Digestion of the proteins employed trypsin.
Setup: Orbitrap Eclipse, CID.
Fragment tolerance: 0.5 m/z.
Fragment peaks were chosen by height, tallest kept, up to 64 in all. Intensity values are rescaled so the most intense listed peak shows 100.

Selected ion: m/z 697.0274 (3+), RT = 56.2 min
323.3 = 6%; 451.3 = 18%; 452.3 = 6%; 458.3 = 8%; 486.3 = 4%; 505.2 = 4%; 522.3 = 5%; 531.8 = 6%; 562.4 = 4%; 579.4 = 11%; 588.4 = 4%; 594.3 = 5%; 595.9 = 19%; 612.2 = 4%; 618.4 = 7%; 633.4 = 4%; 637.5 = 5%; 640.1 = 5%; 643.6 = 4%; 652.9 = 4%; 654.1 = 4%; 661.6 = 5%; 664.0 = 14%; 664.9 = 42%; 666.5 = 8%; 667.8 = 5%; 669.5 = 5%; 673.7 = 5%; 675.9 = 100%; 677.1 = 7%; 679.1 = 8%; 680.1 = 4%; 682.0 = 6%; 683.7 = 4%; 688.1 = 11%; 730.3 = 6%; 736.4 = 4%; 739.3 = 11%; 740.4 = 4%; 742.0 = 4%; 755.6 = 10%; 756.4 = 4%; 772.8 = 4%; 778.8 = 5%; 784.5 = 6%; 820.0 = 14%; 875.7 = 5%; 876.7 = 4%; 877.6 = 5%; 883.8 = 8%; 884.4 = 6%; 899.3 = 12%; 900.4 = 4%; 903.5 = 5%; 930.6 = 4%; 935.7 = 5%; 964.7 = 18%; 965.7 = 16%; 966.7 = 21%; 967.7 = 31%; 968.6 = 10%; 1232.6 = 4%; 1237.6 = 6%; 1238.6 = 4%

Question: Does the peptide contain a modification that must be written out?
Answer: Modified: yes (a TMTpro tag on the N-terminus, carbamidomethylation on C5, carbamidomethylation on C8, carbamidomethylation on C9 and a TMTpro tag on K12).

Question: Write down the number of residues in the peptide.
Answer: 12 residues long.

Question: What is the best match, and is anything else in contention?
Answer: (tmtpro)-SLLHC(cam)FQC(cam)C(cam)GAK(tmtpro) - 0.99

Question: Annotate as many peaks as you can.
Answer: y1 at 451.3; y1 isotope at 452.3; b5 2+ at 458.3; y2 at 522.3; b6 2+ at 531.8; y3 at 579.4; b7 2+ at 595.9; b3 at 618.4; y8 2+ at 667.8; b8 2+ at 675.9; y9 2+ at 736.4; y4 at 739.3; y4 isotope at 740.4; b4 or b9 2+ at 755.6; b11 2+ at 820.0; y5 at 899.3; y5 isotope at 900.4

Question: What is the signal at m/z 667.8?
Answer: m/z 667.8 is y8 2+: the last 8 residues (CFQCCGAK), charge 2+.